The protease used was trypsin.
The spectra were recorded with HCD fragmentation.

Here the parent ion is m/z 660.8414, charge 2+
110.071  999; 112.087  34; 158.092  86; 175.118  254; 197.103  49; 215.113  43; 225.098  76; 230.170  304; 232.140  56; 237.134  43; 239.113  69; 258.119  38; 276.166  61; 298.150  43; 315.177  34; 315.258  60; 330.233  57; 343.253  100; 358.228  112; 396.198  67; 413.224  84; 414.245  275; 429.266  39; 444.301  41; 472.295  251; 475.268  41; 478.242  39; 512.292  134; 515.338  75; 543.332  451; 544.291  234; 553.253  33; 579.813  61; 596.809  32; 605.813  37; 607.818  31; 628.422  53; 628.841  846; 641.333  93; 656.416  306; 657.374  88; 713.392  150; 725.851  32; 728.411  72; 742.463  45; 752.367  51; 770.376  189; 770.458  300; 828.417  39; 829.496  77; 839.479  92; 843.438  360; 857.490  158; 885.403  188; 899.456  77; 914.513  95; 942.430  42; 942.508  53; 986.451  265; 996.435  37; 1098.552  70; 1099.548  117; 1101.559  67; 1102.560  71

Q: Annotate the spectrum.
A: 175.118 [y1], 232.140 [y2], 478.242 [y4], 358.228 [b1], 429.266 [b2], 544.291 [b3], 657.374 [b4], 728.411 [b5], 843.438 [b6], 942.508 [b7], 158.092 [y1-NH3], 215.113 [y2-NH3], 315.177 [y3-CH4SO], 414.245 [y4-CH4SO], 713.392 [y7-CH4SO], 828.417 [y8-CH4SO], 899.456 [y9-CH4SO], 330.233 [a1], 914.513 [a7], 628.841 [precursor-CH4SO++], 112.087 [imm. R-NH3], 230.170 [intact tag]

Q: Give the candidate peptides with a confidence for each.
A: [TMT6plex]-QADLADVM[Oxidation]GR
How sure: near certain, 99%

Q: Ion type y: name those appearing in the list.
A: y1, y2 and y4.